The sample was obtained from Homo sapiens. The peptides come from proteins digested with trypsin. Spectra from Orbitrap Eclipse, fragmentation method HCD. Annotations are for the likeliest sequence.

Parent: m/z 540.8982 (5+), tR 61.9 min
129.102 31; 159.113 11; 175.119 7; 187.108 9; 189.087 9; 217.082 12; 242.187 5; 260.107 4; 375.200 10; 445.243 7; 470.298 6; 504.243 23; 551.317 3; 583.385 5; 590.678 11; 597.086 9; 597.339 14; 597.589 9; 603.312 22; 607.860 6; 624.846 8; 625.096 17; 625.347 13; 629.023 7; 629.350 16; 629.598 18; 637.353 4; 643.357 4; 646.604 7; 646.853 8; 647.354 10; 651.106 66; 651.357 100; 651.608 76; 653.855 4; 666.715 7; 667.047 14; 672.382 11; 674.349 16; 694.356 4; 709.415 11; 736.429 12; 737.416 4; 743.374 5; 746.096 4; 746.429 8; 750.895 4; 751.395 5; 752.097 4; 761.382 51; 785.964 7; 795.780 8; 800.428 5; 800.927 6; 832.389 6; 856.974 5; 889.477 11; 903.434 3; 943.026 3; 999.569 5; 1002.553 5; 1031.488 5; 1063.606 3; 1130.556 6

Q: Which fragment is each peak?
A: a2 (159.113), y1 (175.119), b2 (187.108), y3 (375.200), y8 2+ (445.243), int VKEL (470.298), y4 (504.243), y10 2+ (551.317), y16 3+ (590.678), y5 (603.312), y11 2+ (607.860), y17 3+ (629.023), y18 3+ (666.715), y18 3+ M+1 (667.047), y12 2+ (672.382), y6 (674.349), y19 3+ (709.415), y13 2+ (736.429), y7-H2O (743.374), y20 3+ (752.097), y7 (761.382), y14 2+ (785.964), y21 3+ (795.780), b14 2+ (800.428), b14 2+ M+1 (800.927), y8 (889.477), y17 2+ (943.026), y18 2+ (999.569), y9 (1002.553), b10 (1130.556)

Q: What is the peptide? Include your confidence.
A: VSEMQKLDAQVKELVLKSAVEAER
Confidence in the match: near certain, 99%
Could also be: none